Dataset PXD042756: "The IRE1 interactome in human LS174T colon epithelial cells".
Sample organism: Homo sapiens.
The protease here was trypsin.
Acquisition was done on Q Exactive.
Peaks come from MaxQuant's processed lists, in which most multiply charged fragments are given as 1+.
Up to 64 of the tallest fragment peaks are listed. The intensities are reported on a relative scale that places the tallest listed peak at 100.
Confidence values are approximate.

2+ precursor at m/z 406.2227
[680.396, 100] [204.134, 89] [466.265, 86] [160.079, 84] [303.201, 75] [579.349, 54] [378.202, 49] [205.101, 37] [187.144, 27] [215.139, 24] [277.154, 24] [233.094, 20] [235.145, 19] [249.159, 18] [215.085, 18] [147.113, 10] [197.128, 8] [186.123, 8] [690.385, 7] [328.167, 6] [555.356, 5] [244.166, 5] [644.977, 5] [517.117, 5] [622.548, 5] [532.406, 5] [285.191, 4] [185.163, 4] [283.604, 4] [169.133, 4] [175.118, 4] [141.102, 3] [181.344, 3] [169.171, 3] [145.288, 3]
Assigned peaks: y1 +K at 147.113, y2 +G at 204.134, y3 +V at 303.201, y4 +Y at 466.265, y5 +L at 579.349, y6 +T at 680.396, b2 +MT at 233.094, y2-H2O at 186.123, y3-H2O at 285.191, b2-H2O at 215.085, b3-H2O at 328.167, a2 at 205.101, internal TL-CO at 187.144, internal TL-H2O at 197.128, internal TL at 215.139, internal LY-CO at 249.159, internal LY at 277.154, internal TLY at 378.202
Match: MTLYVGK
Assignment confidence: very high, 99%
Modified residues: none
Matched intensity: 80%
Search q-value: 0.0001
Protein: Serine/threonine-protein kinase/endoribonuclease IRE2 (ERN2, Q76MJ5)
Protein positions: 286-292
Measured neutral mass: 810.431 Da
Order taken from the database: none